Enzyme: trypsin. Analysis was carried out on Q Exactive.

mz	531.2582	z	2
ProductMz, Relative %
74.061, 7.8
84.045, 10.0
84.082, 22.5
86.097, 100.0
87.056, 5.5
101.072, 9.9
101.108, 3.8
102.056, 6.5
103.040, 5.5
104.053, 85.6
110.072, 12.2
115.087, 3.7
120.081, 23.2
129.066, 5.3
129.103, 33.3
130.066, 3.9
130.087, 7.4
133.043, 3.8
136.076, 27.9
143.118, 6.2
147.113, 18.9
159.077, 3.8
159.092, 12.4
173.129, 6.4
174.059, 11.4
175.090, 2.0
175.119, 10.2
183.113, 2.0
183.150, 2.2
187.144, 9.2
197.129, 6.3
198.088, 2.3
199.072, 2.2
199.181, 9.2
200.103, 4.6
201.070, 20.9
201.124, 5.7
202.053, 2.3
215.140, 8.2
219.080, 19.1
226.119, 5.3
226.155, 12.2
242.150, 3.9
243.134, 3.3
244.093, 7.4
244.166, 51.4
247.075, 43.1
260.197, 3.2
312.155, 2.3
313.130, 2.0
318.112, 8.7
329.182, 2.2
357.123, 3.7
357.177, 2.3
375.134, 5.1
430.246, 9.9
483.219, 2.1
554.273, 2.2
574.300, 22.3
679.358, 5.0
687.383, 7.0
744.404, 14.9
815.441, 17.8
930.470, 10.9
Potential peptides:
  MDAGIGSWPK	99%
Calculated mass: 1060.5012 Da; Precursor mass error: +0.6 ppm; Share of listed intensity explained: 68%; Bond coverage: 8 of 9; Order taken from the database: G6-S7
Peak annotations:
- y1, 147.11
- y2, 244.17
- y3, 430.25
- y5, 574.30
- y6, 687.38
- y7, 744.40
- y8, 815.44
- y9, 930.47
- b2, 247.08
- b3, 318.11
- b4, 375.13
- y1-H2O, 129.10
- y1-NH3, 130.09
- y2-H2O, 226.16
- b4-H2O, 357.12
- a2, 219.08
- internal AG-CO, 101.07
- internal AG, 129.07
- internal AGI, 242.15
- internal DAG, 244.09
- internal DAGI, 357.18
- imm. K-NH3, 84.08
- imm. L/I, 86.10
- imm. K, 101.11
- imm. M, 104.05
- imm. W, 159.09